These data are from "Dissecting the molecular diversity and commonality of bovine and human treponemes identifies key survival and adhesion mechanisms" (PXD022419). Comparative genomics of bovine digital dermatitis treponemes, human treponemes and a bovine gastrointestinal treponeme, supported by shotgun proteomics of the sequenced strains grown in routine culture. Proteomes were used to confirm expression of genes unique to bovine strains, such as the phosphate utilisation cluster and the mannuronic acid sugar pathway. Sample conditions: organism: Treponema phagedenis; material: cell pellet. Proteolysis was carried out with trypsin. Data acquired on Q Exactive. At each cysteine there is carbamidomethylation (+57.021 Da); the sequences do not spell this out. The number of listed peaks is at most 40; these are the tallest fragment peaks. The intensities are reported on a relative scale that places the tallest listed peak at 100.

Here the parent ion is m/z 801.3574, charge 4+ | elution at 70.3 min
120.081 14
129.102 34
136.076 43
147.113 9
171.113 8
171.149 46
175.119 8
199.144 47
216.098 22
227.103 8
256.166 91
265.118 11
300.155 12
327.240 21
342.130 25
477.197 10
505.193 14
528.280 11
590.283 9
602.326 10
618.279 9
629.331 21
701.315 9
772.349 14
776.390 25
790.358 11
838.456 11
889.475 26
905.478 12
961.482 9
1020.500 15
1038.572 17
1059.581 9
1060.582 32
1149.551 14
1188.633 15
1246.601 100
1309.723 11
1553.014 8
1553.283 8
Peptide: YEEDKNTYDEAETEKFLYEYFANYK (0.60)
Measured neutral mass: 3201.400 Da
What each peak is: 120.081: imm. F, 129.102: y(1)-H2O, 136.076: imm. Y, 147.113: y(1), 265.118: a(2)
Probably co-isolated: VVGVPEDYLTAYFK (2+), giving 199.144: b(2), 256.166: b(3), 528.280: y(4), 629.331: y(5), 905.478: y(7), 1020.500: y(8), 1149.551: y(9), 1246.601: y(10)